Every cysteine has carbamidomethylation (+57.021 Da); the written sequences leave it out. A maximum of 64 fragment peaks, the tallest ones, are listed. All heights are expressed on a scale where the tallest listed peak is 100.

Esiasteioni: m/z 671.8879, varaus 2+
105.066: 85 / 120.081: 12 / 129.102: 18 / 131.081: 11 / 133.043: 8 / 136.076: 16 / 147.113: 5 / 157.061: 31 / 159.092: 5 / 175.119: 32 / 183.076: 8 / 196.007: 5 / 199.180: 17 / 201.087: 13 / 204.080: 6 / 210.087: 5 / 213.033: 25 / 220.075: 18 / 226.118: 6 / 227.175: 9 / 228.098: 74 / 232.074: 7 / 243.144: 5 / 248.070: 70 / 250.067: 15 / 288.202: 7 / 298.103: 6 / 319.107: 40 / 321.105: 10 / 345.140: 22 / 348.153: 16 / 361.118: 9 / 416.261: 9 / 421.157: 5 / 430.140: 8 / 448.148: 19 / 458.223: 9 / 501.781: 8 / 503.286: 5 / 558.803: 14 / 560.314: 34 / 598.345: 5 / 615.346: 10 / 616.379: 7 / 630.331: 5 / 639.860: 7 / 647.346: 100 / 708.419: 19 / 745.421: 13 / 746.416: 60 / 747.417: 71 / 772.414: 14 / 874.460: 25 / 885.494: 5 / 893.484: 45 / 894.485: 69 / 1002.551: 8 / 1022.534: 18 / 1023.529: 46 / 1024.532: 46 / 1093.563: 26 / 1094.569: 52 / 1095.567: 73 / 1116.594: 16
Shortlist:
1. ILNKEESLLQR, 90%
Explained intensity: 12%
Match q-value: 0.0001
Protein: Class II histocompatibility antigen, M beta 1 chain (H2-DMb1, P35737)
Residues: 79-89
Species: Mus musculus
Ions assigned:
| m/z | ion |
|---|---|
| 175.119 | y1 |
| 199.180 | a2 |
| 227.175 | b2 |
| 416.261 | y3 |
| 501.781 | y8²⁺ |
| 558.803 | y9²⁺ |
| 615.346 | y10²⁺ |
| 616.379 | y5 |
| 745.421 | y6 |
| 874.460 | y7 |
| 1002.551 | y8 |
| 1116.594 | y9 |
Looks chimeric with: SCAEFVSGSQLR, charge 2, m/z 670.82; its peaks: b2 248.070, y2 288.202, b3 319.107, b4 448.148, y5 560.314, y6 647.346, y7 746.416, y8 893.484, y10 1093.563

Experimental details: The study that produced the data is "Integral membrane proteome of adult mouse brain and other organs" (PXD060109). The sample was prepared from Mus musculus. Proteolysis was carried out with trypsin.